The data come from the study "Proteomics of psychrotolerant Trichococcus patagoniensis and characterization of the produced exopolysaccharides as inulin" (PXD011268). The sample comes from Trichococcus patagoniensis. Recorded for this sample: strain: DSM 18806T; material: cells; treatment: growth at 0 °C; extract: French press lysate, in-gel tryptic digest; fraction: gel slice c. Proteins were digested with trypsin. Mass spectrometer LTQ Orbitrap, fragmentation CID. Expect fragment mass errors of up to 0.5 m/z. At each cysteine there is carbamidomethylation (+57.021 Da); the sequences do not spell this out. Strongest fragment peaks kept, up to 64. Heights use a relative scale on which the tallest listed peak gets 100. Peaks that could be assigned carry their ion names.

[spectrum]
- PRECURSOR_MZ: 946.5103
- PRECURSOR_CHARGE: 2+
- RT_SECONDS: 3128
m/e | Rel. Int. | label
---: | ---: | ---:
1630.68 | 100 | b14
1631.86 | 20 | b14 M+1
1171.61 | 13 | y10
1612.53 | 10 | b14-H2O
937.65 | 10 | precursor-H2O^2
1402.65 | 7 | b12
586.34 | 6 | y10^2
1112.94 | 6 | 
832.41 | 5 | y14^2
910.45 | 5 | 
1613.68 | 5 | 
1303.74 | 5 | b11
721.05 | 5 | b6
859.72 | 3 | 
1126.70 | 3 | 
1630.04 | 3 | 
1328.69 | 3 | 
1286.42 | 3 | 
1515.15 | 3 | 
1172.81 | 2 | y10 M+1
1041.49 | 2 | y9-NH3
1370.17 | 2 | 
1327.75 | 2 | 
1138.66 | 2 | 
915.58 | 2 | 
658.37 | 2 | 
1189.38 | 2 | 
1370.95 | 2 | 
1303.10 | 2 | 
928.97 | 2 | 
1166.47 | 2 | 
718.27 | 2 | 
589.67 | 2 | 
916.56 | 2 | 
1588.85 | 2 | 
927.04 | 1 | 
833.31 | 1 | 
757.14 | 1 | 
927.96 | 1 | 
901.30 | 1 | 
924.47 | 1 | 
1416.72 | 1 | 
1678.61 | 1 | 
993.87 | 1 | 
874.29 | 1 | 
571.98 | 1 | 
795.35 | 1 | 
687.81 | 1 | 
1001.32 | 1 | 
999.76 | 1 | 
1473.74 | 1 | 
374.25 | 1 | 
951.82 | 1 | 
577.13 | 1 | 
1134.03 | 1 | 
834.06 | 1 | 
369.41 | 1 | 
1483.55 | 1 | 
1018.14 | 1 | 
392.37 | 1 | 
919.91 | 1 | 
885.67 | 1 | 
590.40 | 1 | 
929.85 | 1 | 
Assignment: MPYITDILAREVLDSR
Reliability: 0.99
Modifications: none
Formula: C83H138N22O26S
Calculated monoisotopic mass: 1890.9873 Da
Error: +9.9 ppm
Intensity explained: 67%
Source protein: Enolase (eno, A0A2T5IN80)
Protein positions: 1-16
Species: Trichococcus patagoniensis
Observed mass: 1891.006 Da
Residues whose order the peaks leave open: M1-P2, Y3-D6, I7-E11, L13-D14, S15-R16